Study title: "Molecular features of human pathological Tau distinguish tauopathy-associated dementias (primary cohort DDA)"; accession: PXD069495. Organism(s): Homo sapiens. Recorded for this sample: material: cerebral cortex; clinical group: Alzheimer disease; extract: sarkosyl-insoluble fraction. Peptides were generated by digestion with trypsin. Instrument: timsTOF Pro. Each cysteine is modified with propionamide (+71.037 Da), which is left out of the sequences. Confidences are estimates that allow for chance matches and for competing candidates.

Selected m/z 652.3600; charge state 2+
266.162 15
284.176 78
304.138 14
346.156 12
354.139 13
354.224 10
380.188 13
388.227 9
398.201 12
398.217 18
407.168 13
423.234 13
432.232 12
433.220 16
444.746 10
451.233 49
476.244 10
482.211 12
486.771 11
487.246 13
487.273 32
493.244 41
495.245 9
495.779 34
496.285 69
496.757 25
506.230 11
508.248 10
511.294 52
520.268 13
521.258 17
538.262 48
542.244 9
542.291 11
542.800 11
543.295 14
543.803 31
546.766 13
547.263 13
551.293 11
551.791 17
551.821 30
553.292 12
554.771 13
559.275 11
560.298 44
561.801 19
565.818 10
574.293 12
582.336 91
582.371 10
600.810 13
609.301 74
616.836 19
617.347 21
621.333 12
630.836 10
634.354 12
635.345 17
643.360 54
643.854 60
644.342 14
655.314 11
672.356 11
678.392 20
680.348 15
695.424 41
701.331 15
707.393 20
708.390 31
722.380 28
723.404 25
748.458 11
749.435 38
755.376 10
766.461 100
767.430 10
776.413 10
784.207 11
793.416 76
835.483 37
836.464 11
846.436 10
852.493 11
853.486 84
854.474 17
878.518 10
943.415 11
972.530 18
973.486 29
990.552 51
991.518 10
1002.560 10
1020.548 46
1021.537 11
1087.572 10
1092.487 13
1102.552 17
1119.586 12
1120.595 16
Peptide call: ALEHSALAINHK [almost certain]
Modifications: none
Theoretical neutral mass: 1302.7044 Da
Backbone bonds with an ion: 10 of 11
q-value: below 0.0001
Precursor neutral mass: 1302.705 Da
Residues the ladder does not order: H11-K12
Peak assignments: {"266.162": "y2-H2O+", "284.176": "y2+", "354.139": "internal-EHS", "398.217": "y3+", "423.234": "a4+", "433.220": "b4-H2O+", "444.746": "b9-H2O++", "451.233": "b4+", "486.771": "y9-H2O++", "487.273": "y9-NH3++", "495.779": "y9++", "511.294": "y4+", "538.262": "b5+", "551.293": "y10-H2O++", "551.791": "y10-NH3++", "560.298": "y10++", "582.336": "y5+", "609.301": "b6+", "616.836": "y11++", "643.360": "parent-H2O++", "643.854": "parent-NH3++", "678.392": "y6-NH3+", "695.424": "y6+", "722.380": "b7+", "749.435": "y7-NH3+", "766.461": "y7+", "793.416": "b8+", "835.483": "y8-H2O+", "836.464": "y8-NH3+", "853.486": "y8+", "972.530": "y9-H2O+", "990.552": "y9+", "1020.548": "b10+", "1102.552": "y10-NH3+", "1119.586": "y10+", "1120.595": "y10+ iso1"}